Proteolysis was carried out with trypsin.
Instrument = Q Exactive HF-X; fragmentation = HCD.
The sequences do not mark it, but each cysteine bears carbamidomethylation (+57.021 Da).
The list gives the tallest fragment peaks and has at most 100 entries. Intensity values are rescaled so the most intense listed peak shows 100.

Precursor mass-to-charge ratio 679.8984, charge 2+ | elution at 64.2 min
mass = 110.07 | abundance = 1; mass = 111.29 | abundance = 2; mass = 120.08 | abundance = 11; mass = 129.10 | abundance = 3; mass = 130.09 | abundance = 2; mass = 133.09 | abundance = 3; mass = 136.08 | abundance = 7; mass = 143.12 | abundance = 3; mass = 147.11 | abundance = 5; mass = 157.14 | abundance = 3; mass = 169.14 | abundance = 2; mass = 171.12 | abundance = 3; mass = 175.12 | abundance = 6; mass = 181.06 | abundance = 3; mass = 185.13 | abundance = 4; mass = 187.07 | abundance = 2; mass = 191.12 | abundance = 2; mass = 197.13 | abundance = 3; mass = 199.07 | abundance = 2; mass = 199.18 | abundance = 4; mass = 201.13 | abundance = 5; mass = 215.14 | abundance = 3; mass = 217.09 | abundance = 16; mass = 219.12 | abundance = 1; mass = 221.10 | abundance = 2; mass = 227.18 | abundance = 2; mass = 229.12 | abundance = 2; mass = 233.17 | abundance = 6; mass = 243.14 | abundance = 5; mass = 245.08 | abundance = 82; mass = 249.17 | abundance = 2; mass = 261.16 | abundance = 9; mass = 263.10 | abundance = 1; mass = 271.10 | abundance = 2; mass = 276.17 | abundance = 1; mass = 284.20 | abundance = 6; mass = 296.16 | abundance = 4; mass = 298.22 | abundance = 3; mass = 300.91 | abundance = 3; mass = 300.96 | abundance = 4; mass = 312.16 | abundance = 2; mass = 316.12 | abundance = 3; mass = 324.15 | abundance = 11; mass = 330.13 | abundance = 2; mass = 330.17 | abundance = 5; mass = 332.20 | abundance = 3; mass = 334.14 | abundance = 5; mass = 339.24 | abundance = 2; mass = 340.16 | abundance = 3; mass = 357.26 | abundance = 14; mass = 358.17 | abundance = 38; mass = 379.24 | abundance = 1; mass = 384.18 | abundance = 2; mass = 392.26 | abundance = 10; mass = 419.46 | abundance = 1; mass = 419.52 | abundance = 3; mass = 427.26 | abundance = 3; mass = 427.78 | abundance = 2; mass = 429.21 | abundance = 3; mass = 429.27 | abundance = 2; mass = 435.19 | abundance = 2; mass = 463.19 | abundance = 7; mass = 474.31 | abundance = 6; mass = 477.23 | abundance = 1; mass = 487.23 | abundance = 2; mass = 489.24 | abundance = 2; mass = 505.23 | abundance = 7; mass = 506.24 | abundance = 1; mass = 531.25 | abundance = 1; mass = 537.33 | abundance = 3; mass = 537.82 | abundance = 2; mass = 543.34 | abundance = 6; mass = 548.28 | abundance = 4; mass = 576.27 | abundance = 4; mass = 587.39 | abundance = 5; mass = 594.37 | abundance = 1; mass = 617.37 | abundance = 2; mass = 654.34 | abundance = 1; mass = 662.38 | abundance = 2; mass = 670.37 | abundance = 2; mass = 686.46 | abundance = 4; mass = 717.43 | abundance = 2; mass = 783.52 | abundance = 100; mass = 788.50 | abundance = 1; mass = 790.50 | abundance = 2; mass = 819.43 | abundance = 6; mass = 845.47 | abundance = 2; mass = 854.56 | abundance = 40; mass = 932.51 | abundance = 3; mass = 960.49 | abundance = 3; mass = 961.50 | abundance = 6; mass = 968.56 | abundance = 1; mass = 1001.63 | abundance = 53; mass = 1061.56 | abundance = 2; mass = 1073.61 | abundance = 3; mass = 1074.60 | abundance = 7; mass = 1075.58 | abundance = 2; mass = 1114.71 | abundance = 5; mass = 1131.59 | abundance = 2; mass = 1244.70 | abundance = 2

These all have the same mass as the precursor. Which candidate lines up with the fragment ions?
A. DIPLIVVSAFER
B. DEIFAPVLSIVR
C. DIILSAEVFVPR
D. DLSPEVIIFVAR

B, DEIFAPVLSIVR.

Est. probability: 99%
Labelled peaks: y1 175.12, y4 474.31, y5 587.39, y6 686.46, y7 783.52, y7(2+) 392.26, y8 854.56, y8(2+) 427.78, y9 1001.63, y10 1114.71, b2 245.08, b3 358.17, b4 505.23, b5 576.27, b3-18 340.16, b4-18 487.23, a2 217.09, a3 330.17, a5 548.28, int. PV-28 169.14, int. FA-28 191.12, int. PV 197.13, int. LS 201.13, int. EI-28 215.14, int. FA 219.12, int. IF-28 233.17, int. EI 243.14, int. IF 261.16, int. IFA 332.20, imm. F 120.08